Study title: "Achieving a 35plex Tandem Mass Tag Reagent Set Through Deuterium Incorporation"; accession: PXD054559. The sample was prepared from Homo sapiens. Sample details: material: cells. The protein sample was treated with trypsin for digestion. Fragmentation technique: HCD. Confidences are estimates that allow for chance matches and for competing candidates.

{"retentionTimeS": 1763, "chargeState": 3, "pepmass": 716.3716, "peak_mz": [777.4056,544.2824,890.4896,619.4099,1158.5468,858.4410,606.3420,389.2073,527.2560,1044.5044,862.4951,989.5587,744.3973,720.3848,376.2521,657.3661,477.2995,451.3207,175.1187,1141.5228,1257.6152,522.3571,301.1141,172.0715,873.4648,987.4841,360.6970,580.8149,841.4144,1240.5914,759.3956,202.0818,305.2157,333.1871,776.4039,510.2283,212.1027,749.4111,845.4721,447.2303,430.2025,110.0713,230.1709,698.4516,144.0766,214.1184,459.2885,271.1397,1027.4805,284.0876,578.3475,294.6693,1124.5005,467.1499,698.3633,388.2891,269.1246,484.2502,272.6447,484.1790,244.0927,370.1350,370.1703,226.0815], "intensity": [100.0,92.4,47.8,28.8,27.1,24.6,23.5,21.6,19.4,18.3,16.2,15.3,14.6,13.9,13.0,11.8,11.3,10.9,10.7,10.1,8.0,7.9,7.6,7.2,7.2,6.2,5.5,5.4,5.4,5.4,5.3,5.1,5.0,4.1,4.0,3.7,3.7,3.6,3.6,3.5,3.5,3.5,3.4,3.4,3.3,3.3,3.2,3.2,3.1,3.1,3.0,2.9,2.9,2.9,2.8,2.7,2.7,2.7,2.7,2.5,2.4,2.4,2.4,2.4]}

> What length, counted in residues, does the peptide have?
It has 18 residues.

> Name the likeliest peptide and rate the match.
1. [TMTpro]-ATENGLVNGENSIPNGTR (confidence 99%)

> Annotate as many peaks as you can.
144.0766 is internal-NG-CO; 172.0715 is internal-NG; 175.1187 is y1; 202.0818 is internal-NS; 212.1027 is internal-PN; 214.1184 is internal-VN; 226.0815 is internal-EN-H2O; 244.0927 is internal-EN; 269.1246 is internal-PNG; 271.1397 is internal-VNG; 272.6447 is y5^2; 301.1141 is internal-ENG; 305.2157 is tag ion; 333.1871 is y3; 370.1703 is internal-PNGT; 376.2521 is b1; 430.2025 is y4-NH3; 447.2303 is y4; 459.2885 is b2-H2O; 477.2995 is b2; 527.2560 is y5-NH3; 544.2824 is y5; 578.3475 is a3; 606.3420 is b3; 657.3661 is y6; 720.3848 is b4; 744.3973 is y7; 749.4111 is a5; 759.3956 is b5-H2O; 777.4056 is b5; 841.4144 is y8-NH3; 858.4410 is y8; 862.4951 is a6; 873.4648 is b6-NH3; 890.4896 is b6; 987.4841 is y9; 989.5587 is b7; 1027.4805 is y10-NH3; 1044.5044 is y10; 1141.5228 is y11-NH3; 1158.5468 is y11; 1240.5914 is y12-NH3; 1257.6152 is y12

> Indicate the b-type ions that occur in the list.
b1, b2, b3, b4, b5, b6 and b7.